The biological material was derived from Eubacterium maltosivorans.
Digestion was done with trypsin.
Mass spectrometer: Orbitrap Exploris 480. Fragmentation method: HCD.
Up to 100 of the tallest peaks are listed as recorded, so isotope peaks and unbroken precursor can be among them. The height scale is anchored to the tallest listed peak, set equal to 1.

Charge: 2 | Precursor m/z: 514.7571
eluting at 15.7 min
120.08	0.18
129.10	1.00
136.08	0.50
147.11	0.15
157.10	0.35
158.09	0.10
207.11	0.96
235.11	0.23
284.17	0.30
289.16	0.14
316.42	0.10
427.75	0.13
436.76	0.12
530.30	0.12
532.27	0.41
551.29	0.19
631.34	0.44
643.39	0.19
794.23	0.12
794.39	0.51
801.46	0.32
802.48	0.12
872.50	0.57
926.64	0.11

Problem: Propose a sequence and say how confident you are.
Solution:
* SFYVGDNVK [0.99]

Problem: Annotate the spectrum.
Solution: immonium F at 120.08 | y1-H2O+ at 129.10 | immonium Y at 136.08 | y1+ at 147.11 | internal-VG at 157.10 | a2+ at 207.11 | b2+ at 235.11 | y5+ at 532.27 | y6+ at 631.34